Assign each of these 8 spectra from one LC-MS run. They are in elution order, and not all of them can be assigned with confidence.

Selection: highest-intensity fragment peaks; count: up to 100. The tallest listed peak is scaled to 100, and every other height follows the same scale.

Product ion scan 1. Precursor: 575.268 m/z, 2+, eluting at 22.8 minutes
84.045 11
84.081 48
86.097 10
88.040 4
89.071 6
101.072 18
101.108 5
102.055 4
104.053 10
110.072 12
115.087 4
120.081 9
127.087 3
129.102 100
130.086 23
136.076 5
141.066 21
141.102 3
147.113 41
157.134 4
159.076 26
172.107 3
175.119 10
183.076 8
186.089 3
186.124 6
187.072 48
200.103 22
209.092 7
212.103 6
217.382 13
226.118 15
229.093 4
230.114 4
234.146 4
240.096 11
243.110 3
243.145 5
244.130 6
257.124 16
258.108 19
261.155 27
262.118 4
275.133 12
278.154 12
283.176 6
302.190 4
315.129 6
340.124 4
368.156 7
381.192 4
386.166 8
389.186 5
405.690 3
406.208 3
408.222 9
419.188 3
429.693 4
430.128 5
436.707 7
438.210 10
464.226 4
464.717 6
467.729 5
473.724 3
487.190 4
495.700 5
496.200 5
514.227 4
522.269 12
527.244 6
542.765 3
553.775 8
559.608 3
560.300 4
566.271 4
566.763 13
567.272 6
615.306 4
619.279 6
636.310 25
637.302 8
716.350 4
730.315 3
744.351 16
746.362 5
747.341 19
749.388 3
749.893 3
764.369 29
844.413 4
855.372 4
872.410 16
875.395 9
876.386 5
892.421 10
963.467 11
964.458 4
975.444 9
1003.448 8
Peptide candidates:
#1 ADAQQNNFNK - 75%
Fragment ions:
147.113: y1
261.155: y2
408.222: y3
522.269: y4
636.310: y5
764.369: y6
892.421: y7
963.467: y8
187.072: b2
258.108: b3
386.166: b4
514.227: b5
129.102: y1-H2O
130.086: y1-NH3
243.145: y2-H2O
244.130: y2-NH3
619.279: y5-NH3
747.341: y6-NH3
875.395: y7-NH3
438.210: y7-NH3^2
473.724: y8-NH3^2
240.096: b3-H2O
368.156: b4-H2O
159.076: a2
230.114: a3
566.271: precursor-H2O^2
566.763: precursor-NH3^2
315.129: DAQ internal
84.045: imm Q-NH3
84.081: imm K-NH3
88.040: imm D
101.072: imm Q
101.108: imm K
120.081: imm F

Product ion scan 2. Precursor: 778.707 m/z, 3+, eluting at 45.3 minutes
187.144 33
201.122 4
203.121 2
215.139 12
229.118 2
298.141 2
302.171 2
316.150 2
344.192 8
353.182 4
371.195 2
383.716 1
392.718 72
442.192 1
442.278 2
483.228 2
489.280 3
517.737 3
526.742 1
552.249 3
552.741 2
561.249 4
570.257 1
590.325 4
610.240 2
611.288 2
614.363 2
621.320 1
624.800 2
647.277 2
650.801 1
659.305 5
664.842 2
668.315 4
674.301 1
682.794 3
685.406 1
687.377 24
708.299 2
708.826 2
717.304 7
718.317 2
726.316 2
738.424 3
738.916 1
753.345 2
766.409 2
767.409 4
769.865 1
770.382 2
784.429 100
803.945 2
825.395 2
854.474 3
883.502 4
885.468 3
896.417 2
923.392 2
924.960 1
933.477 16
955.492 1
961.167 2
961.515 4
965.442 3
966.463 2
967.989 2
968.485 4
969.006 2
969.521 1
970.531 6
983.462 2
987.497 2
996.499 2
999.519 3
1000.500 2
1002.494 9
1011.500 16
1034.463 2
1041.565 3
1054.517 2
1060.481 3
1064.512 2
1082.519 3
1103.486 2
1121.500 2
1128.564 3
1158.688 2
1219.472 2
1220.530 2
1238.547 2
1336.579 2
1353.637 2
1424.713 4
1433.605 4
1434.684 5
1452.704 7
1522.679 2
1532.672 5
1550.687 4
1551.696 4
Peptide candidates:
#1 TLSS(ph)PSNRPSGEASVPPTSAVGR - 98%
PTMs: phosphorylation on S4; Calculated monoisotopic mass: 2333.1013 Da
Fragment ions:
489.280: y5
590.325: y6
687.377: y7
344.192: y7^2
784.429: y8
392.718: y8^2
883.502: y9
970.531: y10
1041.565: y11
933.477: y19^2
1060.481: y21^2
215.139: b2
302.171: b3
923.392: b8
647.277: b12^2
682.794: b13^2
726.316: b14^2
1550.687: b15
767.409: y8-NH3
383.716: y8-H2O^2
924.960: y19-NH3^2
967.989: y20-H3PO4^2
1011.500: y21-H3PO4^2
371.195: b4-H3PO4
1353.637: b14-H3PO4
1433.605: b14-H2O
717.304: b14-H2O^2
1452.704: b15-H3PO4
1532.672: b15-H2O
187.144: a2
1522.679: a15
201.122: LS internal
442.192: PSGEA internal
968.485: y20-H3PO4^2 iso1
1551.696: b15 iso1

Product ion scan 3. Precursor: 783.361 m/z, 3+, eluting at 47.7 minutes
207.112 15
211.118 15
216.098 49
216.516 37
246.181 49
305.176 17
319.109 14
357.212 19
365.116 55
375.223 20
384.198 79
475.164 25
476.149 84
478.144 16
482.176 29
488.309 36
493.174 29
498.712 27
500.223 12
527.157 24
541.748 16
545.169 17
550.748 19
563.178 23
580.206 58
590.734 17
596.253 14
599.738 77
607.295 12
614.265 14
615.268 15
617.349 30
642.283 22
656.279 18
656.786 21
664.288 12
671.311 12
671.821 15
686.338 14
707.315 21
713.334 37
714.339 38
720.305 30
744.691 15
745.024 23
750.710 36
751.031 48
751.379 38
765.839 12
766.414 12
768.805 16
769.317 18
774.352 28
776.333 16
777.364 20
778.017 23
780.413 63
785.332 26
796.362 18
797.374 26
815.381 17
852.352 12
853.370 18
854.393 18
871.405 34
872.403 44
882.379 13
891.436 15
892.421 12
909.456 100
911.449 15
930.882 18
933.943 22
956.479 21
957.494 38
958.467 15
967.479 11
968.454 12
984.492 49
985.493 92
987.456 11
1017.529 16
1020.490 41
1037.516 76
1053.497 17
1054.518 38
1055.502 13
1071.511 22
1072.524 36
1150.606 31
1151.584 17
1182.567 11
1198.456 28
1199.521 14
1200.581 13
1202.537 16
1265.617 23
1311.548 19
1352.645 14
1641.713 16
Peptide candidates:
#1 ARSS(ph)PKSSDSDLQEYELEVK - 80%
#2 ARS(ph)SPKSSDSDLQEYELEVK - 15%
Fragment ions for the leading candidate:
246.181: y2
375.223: y3
488.309: y4
617.349: y5
780.413: y6
909.456: y7
1037.516: y8
1150.606: y9
1265.617: y10
1352.645: y11
933.943: y16^2
482.176: b4
707.315: b6
498.712: b9^2
1198.456: b11
599.738: b11^2
1311.548: b12
656.279: b12^2
720.305: b13^2
930.882: b16^2
357.212: y3-H2O
891.436: y7-H2O
892.421: y7-NH3
1020.490: y8-NH3
968.454: y17-H3PO4^2
211.118: b2-NH3
384.198: b4-H3PO4
305.176: b6-H3PO4^2
776.333: b7-H2O
550.748: b11-H3PO4^2
590.734: b11-H2O^2
607.295: b12-H3PO4^2
671.311: b13-H3PO4^2
750.710: precursor-H3PO4^3
777.364: precursor-H2O^3
656.786: b12^2 iso1

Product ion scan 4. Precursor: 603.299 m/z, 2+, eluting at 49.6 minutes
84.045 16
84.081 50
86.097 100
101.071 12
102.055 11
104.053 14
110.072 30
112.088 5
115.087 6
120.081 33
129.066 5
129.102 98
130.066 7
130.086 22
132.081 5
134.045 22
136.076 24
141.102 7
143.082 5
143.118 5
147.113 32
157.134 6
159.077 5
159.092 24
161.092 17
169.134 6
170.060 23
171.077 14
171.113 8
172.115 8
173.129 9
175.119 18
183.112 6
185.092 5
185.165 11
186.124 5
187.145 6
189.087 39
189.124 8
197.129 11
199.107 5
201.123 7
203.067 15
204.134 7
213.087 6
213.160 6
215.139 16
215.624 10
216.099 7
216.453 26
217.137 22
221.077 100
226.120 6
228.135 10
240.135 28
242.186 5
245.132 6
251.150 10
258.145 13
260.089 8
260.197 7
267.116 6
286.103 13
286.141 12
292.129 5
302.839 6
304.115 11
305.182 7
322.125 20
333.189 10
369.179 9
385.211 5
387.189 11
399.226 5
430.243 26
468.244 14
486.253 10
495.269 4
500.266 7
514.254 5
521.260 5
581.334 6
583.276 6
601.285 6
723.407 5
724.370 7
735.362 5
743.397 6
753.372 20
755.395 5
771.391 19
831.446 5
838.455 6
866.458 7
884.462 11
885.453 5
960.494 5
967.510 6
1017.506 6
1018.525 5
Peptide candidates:
#1 EKEVDGLLTSD - 99%
PTMs: none; Calculated monoisotopic mass: 1204.5823 Da
Fragment ions:
134.045: y1
221.077: y2
322.125: y3
258.145: b2
387.189: b3
486.253: b4
601.285: b5
771.391: b7
203.067: y2-H2O
304.115: y3-H2O
240.135: b2-H2O
369.179: b3-H2O
468.244: b4-H2O
583.276: b5-H2O
753.372: b7-H2O
866.458: b8-H2O
967.510: b9-H2O
102.055: a1
743.397: a7
286.141: DGL internal
385.211: VDGL internal
399.226: DGLL internal
84.045: imm E-H2O
84.081: imm K-NH3
86.097: imm L/I

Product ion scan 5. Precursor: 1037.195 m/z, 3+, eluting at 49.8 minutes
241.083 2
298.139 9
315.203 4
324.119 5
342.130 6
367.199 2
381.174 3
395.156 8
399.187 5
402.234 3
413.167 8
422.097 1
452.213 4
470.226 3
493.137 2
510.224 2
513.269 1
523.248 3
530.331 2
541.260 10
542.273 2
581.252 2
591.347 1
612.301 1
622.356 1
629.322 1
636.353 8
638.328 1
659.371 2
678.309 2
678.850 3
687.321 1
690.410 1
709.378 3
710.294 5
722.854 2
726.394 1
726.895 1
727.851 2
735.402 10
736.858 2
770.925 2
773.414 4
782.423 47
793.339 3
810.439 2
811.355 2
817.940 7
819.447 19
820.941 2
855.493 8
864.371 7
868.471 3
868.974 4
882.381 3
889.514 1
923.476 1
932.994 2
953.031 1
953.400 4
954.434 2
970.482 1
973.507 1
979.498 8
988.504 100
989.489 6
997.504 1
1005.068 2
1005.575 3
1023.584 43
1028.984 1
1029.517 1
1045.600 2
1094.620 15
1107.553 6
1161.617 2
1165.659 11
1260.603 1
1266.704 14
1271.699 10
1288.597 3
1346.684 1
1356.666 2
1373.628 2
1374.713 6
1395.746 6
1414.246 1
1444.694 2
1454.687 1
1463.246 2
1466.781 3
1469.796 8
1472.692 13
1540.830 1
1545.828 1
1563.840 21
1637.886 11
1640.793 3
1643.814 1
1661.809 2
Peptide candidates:
#1 S(ph)PPVSVNRNSSPAVPAPTPEGVQAVNTTKK - 50%
#2 SPPVSVNRNSS(ph)PAVPAPTPEGVQAVNTTKK - 20%
#3 SPPVS(ph)VNRNSSPAVPAPTPEGVQAVNTTKK - 10%
#4 SPPVSVNRNS(ph)SPAVPAPTPEGVQAVNTTKK - 5%
Fragment ions for the leading candidate:
591.347: y5
690.410: y6
889.514: y8
1045.600: y10
1271.699: y12
636.353: y12^2
1469.796: y14
735.402: y14^2
1540.830: y15
770.925: y15^2
1637.886: y16
819.447: y16^2
868.974: y17^2
953.031: y19^2
1373.628: b13
687.321: b13^2
1472.692: b14
736.858: b14^2
1640.793: b16
726.394: y14-H2O^2
726.895: y14-NH3^2
810.439: y16-H2O^2
1414.246: y28-H2O^2
1107.553: b11-H3PO4
638.328: b13-H3PO4^2
678.309: b13-H2O^2
1454.687: b14-H2O
727.851: b14-H2O^2
1444.694: a14
367.199: PAPT internal

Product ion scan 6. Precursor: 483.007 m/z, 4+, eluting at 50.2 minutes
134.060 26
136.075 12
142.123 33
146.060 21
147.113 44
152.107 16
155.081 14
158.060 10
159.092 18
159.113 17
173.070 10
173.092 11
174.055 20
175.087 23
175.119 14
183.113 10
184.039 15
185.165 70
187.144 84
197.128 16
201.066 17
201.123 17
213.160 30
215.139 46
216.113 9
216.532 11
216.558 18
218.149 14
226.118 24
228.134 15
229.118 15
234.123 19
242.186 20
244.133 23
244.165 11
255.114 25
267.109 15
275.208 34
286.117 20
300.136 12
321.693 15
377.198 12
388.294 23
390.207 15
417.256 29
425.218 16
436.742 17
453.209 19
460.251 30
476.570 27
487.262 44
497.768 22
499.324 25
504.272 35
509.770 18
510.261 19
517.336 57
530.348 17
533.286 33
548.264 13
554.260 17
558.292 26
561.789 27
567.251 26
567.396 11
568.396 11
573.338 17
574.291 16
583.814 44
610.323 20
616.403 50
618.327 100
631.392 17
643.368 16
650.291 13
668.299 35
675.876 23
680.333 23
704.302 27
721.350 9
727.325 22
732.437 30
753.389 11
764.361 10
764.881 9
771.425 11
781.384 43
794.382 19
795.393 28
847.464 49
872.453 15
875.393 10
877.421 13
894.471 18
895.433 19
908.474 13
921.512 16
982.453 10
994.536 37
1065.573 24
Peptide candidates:
#1 LTSVHENLNSW(diox)VELKK - 85%
PTMs: dioxidation on W11; Calculated monoisotopic mass: 1928.0003 Da
Fragment ions:
147.113: y1
275.208: y2
388.294: y3
517.336: y4
616.403: y5
921.512: y7
764.881: y12^2
510.261: y12^3
908.474: y15^2
215.139: b2
781.384: b7
894.471: b8
499.324: y4-H2O
509.770: y8-NH3^2
197.128: b2-H2O
764.361: b7-NH3
187.144: a2
753.389: a7
425.218: TSVH internal
453.209: SVHE internal
159.092: imm W

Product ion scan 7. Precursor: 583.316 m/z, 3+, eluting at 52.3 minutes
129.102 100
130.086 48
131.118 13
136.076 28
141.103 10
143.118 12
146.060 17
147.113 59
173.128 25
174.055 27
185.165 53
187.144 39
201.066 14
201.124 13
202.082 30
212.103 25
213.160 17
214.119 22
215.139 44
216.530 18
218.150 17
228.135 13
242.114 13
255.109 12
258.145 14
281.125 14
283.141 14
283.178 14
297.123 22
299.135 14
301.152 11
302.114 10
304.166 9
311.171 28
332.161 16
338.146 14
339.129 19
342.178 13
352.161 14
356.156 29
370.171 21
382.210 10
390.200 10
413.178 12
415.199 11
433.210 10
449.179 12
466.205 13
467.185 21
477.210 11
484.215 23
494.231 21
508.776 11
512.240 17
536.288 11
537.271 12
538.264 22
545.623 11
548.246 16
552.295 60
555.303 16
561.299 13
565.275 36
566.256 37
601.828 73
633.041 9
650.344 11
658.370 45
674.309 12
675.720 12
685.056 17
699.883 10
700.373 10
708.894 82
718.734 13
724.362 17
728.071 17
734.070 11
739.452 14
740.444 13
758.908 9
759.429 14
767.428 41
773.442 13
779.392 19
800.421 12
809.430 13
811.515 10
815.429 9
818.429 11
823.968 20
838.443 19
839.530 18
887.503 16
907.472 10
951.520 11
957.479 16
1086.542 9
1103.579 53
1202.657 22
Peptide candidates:
#1 LW(diox)TLVSEQTRVNAAK - 90%
PTMs: dioxidation on W2; Calculated monoisotopic mass: 1746.9264 Da
Fragment ions:
147.113: y1
218.150: y2
887.503: y8
508.776: y9^2
1103.579: y10
552.295: y10^2
1202.657: y11
601.828: y11^2
658.370: y12^2
708.894: y13^2
545.623: y14^3
332.161: b2
433.210: b3
129.102: y1-H2O
130.086: y1-NH3
201.124: y2-NH3
699.883: y13-H2O^2
415.199: b3-H2O
304.166: a2

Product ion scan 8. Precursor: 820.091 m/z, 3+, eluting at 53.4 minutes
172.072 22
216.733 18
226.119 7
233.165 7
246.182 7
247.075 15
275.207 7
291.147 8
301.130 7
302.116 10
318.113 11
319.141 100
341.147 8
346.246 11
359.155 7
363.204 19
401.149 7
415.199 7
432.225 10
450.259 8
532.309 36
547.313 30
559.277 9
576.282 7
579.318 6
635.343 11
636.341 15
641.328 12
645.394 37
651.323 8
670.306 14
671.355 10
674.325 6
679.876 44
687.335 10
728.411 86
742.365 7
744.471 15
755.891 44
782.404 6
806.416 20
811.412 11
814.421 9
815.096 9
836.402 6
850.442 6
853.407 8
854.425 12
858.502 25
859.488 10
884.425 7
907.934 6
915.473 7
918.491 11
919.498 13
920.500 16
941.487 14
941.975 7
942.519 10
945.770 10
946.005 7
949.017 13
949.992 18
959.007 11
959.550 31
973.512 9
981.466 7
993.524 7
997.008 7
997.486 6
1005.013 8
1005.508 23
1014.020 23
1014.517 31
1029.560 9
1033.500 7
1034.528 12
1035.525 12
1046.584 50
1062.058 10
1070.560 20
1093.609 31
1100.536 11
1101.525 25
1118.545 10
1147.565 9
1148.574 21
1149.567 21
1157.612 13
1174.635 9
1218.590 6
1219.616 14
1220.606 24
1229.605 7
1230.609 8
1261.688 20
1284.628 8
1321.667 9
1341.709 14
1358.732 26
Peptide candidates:
#1 NGFIQS(-h2o)LKDDPSQSTNVLGEAKK - 30%
#2 NGFIQSLKD(-h2o)DPSQSTNVLGEAKK - 30%
#3 NGFIQSLKDD(-h2o)PSQSTNVLGEAKK - 30%
Fragment ions for the leading candidate:
275.207: y2
346.246: y3
532.309: y5
645.394: y6
744.471: y7
858.502: y8
959.550: y9
1046.584: y10
1174.635: y11
1261.688: y12
1358.732: y13
679.876: y13^2
915.473: y17^2
949.992: y18^2
1014.020: y19^2
1070.560: y20^2
172.072: b2
319.141: b3
432.225: b4
1100.536: b10
1284.628: b12
942.519: y9-NH3
1029.560: y10-NH3
1157.612: y11-NH3
579.318: y11-NH3^2
1341.709: y13-NH3
671.355: y13-NH3^2
850.442: y16-NH3^2
941.487: y18-NH3^2
1005.013: y19-H2O^2
1005.508: y19-NH3^2
1062.058: y20-NH3^2
301.130: b3-H2O
302.116: b3-NH3
415.199: b4-NH3
1147.565: b22-H2O^2
291.147: a3
814.421: precursor-NH3^3
359.155: KDD internal
1014.517: y19^2 iso1

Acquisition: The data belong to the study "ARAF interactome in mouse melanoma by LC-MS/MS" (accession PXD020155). This one is from Mus musculus. The sample: strain: NRAS-mutated mouse melanoma cells; material: cultured melanoma cells; medium: HAM F-12 with 10% fetal bovine serum; extract: anti-ARAF immunoprecipitation, on-bead tryptic digest. For digestion, trypsin was used. Instrument = Q Exactive HF-X; fragmentation = HCD.